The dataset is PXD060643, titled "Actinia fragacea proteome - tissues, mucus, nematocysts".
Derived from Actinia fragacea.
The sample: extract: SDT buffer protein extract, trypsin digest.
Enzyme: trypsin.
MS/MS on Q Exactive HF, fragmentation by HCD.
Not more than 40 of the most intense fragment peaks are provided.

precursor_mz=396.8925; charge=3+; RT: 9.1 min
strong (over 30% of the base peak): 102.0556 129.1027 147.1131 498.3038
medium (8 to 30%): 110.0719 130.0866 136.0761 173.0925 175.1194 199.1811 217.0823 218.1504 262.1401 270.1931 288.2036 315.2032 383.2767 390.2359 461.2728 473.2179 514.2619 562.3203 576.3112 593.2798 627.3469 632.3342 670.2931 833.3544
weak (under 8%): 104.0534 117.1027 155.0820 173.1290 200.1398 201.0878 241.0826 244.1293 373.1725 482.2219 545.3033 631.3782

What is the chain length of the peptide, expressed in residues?
Length: 10 residues.

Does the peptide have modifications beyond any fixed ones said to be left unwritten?
No modifications to list.

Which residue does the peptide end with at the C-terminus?
Lysine [K].

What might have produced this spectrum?
RLLDETAKDK 99%

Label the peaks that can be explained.
y(1)-H2O (129.1027); b(4) (498.3038); immonium E (102.0556); y(1) (147.1131); y(1)-NH3 (130.0866); b(2) (270.1931); b(5) (627.3469); y(2) (262.1401); y(4) (461.2728); b(3) (383.2767); y(5) (562.3203); y(3) (390.2359); y(2)-H2O (244.1293)